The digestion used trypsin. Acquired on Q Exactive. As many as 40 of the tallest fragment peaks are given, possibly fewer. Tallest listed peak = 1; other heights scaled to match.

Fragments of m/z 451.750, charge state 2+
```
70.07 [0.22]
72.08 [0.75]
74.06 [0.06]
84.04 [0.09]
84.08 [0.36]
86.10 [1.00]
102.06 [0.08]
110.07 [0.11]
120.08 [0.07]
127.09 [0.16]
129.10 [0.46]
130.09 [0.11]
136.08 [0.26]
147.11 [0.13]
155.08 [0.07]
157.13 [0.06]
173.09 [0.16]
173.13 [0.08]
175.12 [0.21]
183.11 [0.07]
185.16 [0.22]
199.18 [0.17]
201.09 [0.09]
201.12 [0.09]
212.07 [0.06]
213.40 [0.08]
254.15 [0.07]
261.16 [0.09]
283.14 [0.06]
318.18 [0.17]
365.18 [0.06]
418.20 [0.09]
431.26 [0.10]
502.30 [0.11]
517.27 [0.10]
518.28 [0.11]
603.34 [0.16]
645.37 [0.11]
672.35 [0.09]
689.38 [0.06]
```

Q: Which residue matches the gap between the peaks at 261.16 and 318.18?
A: That is a gap of 57.02, so it matches glycine (G) (residue mass 57.02).

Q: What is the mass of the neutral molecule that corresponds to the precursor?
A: The calculation (m/z − 1.00728) × 2 returns 901.485 Da.

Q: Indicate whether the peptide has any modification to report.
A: Nope.

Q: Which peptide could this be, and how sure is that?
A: EAVTALGNK
Probability: 99%

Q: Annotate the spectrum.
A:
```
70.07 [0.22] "?"
72.08 [0.75] "Imm-V"
74.06 [0.06] "Imm-T"
84.04 [0.09] "Imm-E-H2O"
84.08 [0.36] "Imm-K-NH3"
86.10 [1.00] "Imm-L/I"
102.06 [0.08] "a1"
110.07 [0.11] "?"
120.08 [0.07] "?"
127.09 [0.16] "?"
129.10 [0.46] "y1-H2O"
130.09 [0.11] "y1-NH3"
136.08 [0.26] "?"
147.11 [0.13] "y1"
155.08 [0.07] "?"
157.13 [0.06] "?"
173.09 [0.16] "a2"
173.13 [0.08] "internal VT-CO"
175.12 [0.21] "?"
183.11 [0.07] "internal VT-H2O"
185.16 [0.22] "?"
199.18 [0.17] "?"
201.09 [0.09] "b2"
201.12 [0.09] "internal VT"
212.07 [0.06] "?"
213.40 [0.08] "?"
254.15 [0.07] "?"
261.16 [0.09] "y2"
283.14 [0.06] "?"
318.18 [0.17] "y3"
365.18 [0.06] "?"
418.20 [0.09] "?"
431.26 [0.10] "y4"
502.30 [0.11] "y5"
517.27 [0.10] "?"
518.28 [0.11] "?"
603.34 [0.16] "y6"
645.37 [0.11] "?"
672.35 [0.09] "?"
689.38 [0.06] "?"
```